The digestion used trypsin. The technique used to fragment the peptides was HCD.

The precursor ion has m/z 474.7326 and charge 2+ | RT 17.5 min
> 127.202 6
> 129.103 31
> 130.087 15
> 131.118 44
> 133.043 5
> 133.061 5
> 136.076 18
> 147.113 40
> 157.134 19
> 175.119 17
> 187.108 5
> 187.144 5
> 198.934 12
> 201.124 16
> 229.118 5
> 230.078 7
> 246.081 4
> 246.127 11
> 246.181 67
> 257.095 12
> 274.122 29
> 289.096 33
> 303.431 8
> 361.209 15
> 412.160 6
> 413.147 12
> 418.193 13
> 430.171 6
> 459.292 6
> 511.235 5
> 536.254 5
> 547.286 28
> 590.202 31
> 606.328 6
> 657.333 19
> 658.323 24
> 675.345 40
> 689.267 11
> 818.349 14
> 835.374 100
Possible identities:
1. IC(cam)QWDVK	99%
Modifications: carbamidomethylation on C2; Monoisotopic mass: 947.4535 Da; Precursor neutral mass: 947.451 Da
Fragment matches: 129.103 (y1-H2O), 130.087 (y1-NH3), 133.043 (imm C(cam)), 147.113 (y1), 246.127 (a2), 246.181 (y2), 274.122 (b2), 289.096 (int(C(cam)Q)), 361.209 (y3), 418.193 (y6(2+)), 430.171 (int(QWD)), 547.286 (y4), 590.202 (int(C(cam)QWD)), 657.333 (y5-H2O), 658.323 (y5-NH3), 675.345 (y5), 818.349 (y6-NH3), 835.374 (y6)